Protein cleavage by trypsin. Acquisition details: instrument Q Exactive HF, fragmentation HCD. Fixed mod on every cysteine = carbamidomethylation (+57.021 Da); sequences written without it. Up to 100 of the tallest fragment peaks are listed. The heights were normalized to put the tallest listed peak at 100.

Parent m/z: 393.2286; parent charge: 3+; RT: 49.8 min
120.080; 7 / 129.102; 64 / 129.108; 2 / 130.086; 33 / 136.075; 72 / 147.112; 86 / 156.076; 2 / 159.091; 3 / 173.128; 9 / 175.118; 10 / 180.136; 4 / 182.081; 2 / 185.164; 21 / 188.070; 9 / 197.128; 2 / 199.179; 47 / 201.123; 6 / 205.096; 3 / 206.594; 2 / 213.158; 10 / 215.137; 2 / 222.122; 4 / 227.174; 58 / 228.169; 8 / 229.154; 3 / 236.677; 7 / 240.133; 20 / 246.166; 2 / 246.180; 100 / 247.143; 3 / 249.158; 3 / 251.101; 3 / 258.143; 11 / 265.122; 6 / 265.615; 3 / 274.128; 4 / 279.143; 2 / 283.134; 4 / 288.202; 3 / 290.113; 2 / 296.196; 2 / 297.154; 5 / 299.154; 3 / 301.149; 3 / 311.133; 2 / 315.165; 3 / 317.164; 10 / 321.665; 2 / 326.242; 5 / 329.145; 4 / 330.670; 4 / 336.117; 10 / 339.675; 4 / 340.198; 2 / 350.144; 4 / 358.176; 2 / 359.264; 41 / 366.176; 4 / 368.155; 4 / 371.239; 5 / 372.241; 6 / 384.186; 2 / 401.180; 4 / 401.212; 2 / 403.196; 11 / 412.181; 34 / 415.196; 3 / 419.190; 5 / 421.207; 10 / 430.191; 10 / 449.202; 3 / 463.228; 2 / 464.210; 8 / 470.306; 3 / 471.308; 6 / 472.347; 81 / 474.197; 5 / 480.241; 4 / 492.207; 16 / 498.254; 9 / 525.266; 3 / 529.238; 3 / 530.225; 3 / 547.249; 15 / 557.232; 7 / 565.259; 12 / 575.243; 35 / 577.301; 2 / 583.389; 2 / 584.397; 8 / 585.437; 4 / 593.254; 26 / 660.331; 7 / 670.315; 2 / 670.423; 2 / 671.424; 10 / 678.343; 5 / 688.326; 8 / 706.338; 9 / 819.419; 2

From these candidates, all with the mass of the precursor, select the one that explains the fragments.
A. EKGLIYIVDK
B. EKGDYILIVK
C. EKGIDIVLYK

The answer is EKGDYILIVK, option B. The b and y ion matches total 3 for A, 13 for B and 3 for C.

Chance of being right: 99%
Fragment annotation:
129.102  y1-18
130.086  y1-17
136.075  imm(Y)
147.112  y1
180.136  y3^2
185.164  internal-IV-28
199.179  internal-IL-28
206.594  b4-18^2
213.158  internal-IV
227.174  internal-IL
228.169  y2-18
229.154  y2-17
236.677  y4^2
240.133  b2-18
246.180  y2
258.143  b2
297.154  b3-18
301.149  internal-KGD
315.165  b3
326.242  internal-LIV
336.117  internal-GDY
359.264  y3
401.212  b7-18^2
412.181  b4-18
430.191  b4
449.202  internal-GDYI
464.210  internal-KGDY
472.347  y4
565.259  a5
575.243  b5-18
585.437  y5
593.254  b5
678.343  a6
688.326  b6-18
706.338  b6
819.419  b7